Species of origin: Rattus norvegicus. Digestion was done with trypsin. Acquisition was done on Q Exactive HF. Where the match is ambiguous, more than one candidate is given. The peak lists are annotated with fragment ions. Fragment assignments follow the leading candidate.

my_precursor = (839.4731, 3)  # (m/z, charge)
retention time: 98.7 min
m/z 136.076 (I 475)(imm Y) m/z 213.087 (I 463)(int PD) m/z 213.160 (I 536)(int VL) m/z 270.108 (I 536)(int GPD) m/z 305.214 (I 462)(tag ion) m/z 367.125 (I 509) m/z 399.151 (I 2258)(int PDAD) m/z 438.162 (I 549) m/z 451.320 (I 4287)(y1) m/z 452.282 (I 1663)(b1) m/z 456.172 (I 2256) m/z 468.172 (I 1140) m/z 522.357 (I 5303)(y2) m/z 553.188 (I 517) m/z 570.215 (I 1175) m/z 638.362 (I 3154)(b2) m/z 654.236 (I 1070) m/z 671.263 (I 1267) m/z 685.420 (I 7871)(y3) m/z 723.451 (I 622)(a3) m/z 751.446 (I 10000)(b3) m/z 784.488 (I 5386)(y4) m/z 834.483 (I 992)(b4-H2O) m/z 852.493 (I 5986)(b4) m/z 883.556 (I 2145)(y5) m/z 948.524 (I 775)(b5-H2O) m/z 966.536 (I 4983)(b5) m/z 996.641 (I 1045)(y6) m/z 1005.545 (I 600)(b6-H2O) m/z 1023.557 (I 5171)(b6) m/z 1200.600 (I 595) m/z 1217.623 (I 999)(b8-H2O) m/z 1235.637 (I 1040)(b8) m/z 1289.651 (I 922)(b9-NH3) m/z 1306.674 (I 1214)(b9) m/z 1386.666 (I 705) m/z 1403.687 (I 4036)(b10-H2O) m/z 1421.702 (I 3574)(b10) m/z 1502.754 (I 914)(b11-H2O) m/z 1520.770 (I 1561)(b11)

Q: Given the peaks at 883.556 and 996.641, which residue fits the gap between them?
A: Peak-to-peak difference 113.085; matches leucine or isoleucine (L/I), residue mass 113.084.

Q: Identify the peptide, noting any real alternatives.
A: [TMTpro]-FWITNGPDADVLVVYAK[TMTpro], 0.99

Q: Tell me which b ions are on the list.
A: b1, b2, b3, b4, b5, b6, b8, b9, b10 and b11.

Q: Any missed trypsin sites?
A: None present.